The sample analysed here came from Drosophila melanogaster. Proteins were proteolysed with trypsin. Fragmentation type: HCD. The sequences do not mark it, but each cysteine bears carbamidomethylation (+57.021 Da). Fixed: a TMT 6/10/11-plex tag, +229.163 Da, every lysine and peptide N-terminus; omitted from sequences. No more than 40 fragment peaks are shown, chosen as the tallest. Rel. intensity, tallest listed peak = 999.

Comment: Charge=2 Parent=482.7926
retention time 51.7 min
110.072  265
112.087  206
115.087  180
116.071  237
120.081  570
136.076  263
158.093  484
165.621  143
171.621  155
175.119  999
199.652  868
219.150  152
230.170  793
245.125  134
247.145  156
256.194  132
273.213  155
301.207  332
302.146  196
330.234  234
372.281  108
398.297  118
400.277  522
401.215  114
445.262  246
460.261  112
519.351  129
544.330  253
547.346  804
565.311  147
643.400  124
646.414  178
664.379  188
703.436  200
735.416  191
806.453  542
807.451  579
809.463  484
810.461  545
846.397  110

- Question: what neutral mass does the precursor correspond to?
  Subtract 1.00728 from the m/z and multiply the result by 2: 963.571 Da.

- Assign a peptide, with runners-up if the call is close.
  1. AVFVGSR, 99%

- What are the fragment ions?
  [(175.119, "y1"), (547.346, "b3"), (230.170, "cleaved tag"), (120.081, "imm(F)"), (400.277, "b2"), (158.093, "y1-NH3"), (301.207, "b1"), (112.087, "imm(R-NH3)"), (703.436, "b5"), (302.146, "y3-NH3"), (664.379, "y6"), (646.414, "b4"), (247.145, "internal VF"), (273.213, "a1"), (219.150, "internal VF-CO"), (565.311, "y5"), (245.125, "y2-NH3"), (519.351, "a3"), (401.215, "y4-NH3"), (372.281, "a2")]

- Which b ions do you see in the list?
  b1, b2, b3, b4 and b5.

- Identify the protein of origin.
  FAD synthase (Flad1, Q9VYI5), residues 202 to 208.